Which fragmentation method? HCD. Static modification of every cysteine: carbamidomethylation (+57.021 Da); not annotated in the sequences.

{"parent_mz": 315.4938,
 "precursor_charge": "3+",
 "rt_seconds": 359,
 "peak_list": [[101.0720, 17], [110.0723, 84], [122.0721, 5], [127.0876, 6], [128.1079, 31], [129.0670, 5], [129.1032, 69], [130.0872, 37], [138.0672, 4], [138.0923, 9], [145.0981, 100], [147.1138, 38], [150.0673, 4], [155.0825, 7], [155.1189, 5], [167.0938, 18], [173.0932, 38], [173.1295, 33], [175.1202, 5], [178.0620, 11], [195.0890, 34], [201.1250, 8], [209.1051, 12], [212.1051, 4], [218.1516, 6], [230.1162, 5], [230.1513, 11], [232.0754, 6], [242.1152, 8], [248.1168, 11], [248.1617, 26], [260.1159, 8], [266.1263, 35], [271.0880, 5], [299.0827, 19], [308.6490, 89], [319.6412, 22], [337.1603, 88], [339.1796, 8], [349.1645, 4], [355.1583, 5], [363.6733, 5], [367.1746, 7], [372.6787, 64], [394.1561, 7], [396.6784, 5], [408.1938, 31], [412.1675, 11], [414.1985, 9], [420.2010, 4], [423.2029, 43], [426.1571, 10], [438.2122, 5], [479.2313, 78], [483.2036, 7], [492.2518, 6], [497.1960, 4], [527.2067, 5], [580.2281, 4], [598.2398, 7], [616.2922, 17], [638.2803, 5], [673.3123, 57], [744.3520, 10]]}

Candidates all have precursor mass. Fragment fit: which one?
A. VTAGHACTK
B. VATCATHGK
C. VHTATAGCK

Option A.

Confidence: firm
Annotation: 101.0720 (int. AG-CO) | 110.0723 (immonium H) | 129.0670 (int. AG) | 129.1032 (y1-H2O+) | 130.0872 (y1-NH3+) | 145.0981 (int. TA-CO) | 147.1138 (y1+) | 155.0825 (int. TA-H2O) | 167.0938 (int. GH-CO) | 173.0932 (int. TA) | 173.1295 (a2+) | 195.0890 (int. GH) | 201.1250 (b2+) | 209.1051 (int. HA) | 212.1051 (int. TAG-H2O) | 230.1162 (int. TAG) | 230.1513 (y2-H2O+) | 232.0754 (int. AC) | 248.1617 (y2+) | 266.1263 (int. AGH) | 308.6490 (y5++) | 337.1603 (y6++) | 349.1645 (b7++) | 363.6733 (y7-H2O++) | 367.1746 (int. TAGH) | 372.6787 (y7++) | 408.1938 (y3+) | 414.1985 (y8-H2O++) | 423.2029 (y8++) | 426.1571 (int. GHAC) | 479.2313 (y4+) | 616.2922 (y5+) | 673.3123 (y6+) | 744.3520 (y7+)